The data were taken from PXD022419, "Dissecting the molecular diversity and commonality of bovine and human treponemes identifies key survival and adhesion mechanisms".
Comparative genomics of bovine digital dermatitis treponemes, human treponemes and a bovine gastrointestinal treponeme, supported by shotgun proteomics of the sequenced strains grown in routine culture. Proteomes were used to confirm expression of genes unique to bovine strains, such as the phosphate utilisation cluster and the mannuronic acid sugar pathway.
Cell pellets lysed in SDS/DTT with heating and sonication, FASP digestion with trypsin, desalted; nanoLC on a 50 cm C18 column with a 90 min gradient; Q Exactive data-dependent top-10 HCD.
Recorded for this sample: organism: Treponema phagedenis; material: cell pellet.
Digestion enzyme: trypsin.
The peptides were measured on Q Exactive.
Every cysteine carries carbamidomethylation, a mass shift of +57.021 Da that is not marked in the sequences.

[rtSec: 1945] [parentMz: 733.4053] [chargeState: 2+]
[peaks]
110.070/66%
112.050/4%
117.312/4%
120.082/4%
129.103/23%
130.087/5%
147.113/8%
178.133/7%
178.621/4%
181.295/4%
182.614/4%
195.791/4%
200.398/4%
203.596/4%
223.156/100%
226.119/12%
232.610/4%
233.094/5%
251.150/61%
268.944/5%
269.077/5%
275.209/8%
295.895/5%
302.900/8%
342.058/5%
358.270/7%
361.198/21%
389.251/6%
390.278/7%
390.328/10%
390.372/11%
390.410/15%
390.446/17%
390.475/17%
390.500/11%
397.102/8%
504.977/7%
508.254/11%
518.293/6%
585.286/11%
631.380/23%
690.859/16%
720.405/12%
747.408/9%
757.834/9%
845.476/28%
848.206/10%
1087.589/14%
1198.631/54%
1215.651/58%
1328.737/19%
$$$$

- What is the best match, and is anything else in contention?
  1) HIQEIVDLENKK (prob. 99%)

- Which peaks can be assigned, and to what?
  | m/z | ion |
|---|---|
| 147.113 | y1 |
| 275.209 | y2 |
| 389.251 | y3 |
| 518.293 | y4 |
| 631.380 | y5 |
| 845.476 | y7 |
| 1087.589 | y9 |
| 1215.651 | y10 |
| 1328.737 | y11 |
| 251.150 | b2 |
| 508.254 | b4 |
| 720.405 | b6 |
| 129.103 | y1-H2O |
| 130.087 | y1-NH3 |
| 1198.631 | y10-NH3 |
| 361.198 | b3-H2O |
| 223.156 | a2 |
| 110.070 | imm(H) |

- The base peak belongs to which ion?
  Assignment for m/z 223.156: a2, i.e. the first 2 residues (HI), charge 1+, minus CO.

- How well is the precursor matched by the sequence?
  The deviation from the calculated m/z of 733.4041 is +1.6 ppm.

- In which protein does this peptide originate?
  AMP-binding enzyme (TPHV1_30059, A0A0B7GU23, Treponema phagedenis), residues 536 to 547; it is shared, with other genes numbering 1.

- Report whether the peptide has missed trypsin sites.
  1, after K11.